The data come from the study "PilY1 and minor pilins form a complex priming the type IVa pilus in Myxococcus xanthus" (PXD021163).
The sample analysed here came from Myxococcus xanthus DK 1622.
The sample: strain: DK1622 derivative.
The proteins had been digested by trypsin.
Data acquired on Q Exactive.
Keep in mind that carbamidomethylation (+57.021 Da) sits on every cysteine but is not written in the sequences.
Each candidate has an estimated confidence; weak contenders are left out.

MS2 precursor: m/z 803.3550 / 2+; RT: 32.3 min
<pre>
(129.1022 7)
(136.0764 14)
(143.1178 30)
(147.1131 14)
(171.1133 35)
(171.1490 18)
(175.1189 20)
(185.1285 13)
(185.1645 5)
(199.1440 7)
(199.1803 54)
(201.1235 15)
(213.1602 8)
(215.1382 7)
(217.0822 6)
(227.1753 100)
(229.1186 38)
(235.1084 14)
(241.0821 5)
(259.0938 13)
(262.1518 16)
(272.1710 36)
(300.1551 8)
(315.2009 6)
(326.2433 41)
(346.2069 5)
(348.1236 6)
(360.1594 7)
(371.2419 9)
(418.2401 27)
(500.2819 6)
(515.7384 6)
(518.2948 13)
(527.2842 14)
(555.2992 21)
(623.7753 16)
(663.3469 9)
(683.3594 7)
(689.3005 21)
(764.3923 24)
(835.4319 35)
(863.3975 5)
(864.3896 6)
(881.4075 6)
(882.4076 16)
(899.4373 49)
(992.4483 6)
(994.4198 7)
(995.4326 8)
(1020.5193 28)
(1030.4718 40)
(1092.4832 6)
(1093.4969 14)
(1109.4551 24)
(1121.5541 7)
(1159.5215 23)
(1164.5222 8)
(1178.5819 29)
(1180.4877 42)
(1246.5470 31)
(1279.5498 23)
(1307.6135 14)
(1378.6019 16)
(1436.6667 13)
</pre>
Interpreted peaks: y1 at 175.12, y2 at 262.15, y4 at 418.24, y5 at 555.30, y6 at 683.36, y8 at 899.44, y9 at 1030.47, y9 2+ at 515.74, y10 at 1159.52, y11 at 1246.55, y11 2+ at 623.78, y12 2+ at 689.30, b2 at 229.12, b3 at 360.16, y8-NH3 at 882.41, a2 at 201.12, int. MSE at 348.12
Peptide matches:
* LDMSEMSEQHGVSR | 99%
Calculated mass: 1604.6923 Da
Precursor error: +2.0 ppm
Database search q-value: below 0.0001
From protein: ClpA/B family protein (MXAN_4178, Q1D4S0)
Protein positions: 604-617
Taxon: Myxococcus xanthus
Likely interfering peptide: AVEEGTGQATYEVPR, charge 2, m/z 803.89; its peaks: b2 at 171.11, y2 at 272.17, b3 at 300.16, y3 at 371.24, y4 at 500.28, y5 at 663.35, y6 at 764.39, y7 at 835.43, y10 at 1121.55, y11 at 1178.58, y13 at 1436.67